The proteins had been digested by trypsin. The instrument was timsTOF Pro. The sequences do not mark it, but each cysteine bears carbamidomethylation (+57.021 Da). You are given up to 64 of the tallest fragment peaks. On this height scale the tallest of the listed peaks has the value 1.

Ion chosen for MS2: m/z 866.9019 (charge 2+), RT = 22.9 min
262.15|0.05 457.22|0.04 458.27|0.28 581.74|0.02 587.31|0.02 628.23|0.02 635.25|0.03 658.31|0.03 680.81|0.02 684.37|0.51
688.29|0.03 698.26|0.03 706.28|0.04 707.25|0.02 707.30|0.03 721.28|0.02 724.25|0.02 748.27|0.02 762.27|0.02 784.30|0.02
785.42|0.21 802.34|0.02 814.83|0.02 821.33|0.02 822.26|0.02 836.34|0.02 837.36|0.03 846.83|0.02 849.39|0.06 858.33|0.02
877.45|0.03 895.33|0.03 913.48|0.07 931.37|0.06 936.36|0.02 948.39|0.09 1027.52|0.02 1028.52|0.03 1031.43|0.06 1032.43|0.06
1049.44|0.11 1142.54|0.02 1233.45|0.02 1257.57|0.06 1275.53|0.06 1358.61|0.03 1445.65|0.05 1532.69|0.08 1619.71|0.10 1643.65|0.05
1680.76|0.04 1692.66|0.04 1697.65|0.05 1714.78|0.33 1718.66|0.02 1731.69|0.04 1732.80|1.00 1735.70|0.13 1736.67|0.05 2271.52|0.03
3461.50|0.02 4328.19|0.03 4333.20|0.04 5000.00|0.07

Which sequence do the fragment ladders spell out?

The precursor at m/z 866.9019 with charge 2+ has a neutral mass of 1731.789 Da.

Beginning at water plus a proton (19.018), read the y ions from the C-terminus:
y2 262.15: +243.13 = a gap that may be D + K, or R + S (this step gives no order)
y4 458.27: +196.12 = a gap that may be P + V (this step gives no order)
y5 587.31: +129.04 = E
y6 684.37: +97.06 = P
y7 785.42: +101.05 = T
y8 913.48: +128.06 = Q
y9 1027.52: +114.04 = N
y10 1142.54: +115.02 = D
y11 1257.57: +115.03 = D
y12 1358.61: +101.04 = T
y13 1445.65: +87.04 = S
y14 1532.69: +87.04 = S
y15 1619.71: +87.02 = S
From: last y ion; to: whole peptide (MH+); difference: 113.09 = L/I

b series, read from the N-terminus, beginning at a proton (1.007):
b? 706.28: +705.27 = unidentified residues
b? 948.39: +242.11 = a gap that may be E + L/I, or N + Q (this step gives no order)
b? 1049.44: +101.05 = T
b? 1275.53: +226.09 = a gap that may be E + P (this step gives no order)

From these steps alone: LSSSTDDNQTPE<gap 196.12><gap 243.13>. I and L are not distinguished.

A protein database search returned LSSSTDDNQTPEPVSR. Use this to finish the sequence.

PV weighs 196.121, for the gap of 196.12.
SR weighs 243.133, for the gap of 243.13.
Whole peptide: calculated 1731.791 Da, measured 1731.789.

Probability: 99%
Peak assignments: 262.15 (y2), 458.27 (y4), 587.31 (y5), 684.37 (y6), 688.29 (b7-H2O), 706.28 (b7), 785.42 (y7), 913.48 (y8), 931.37 (b9-NH3), 948.39 (b9), 1027.52 (y9), 1028.52 (y9 M+1), 1031.43 (b10-H2O), 1032.43 (b10-NH3), 1049.44 (b10), 1142.54 (y10), 1257.57 (y11), 1275.53 (b12), 1358.61 (y12), 1445.65 (y13), 1532.69 (y14), 1619.71 (y15), 1732.80 (p)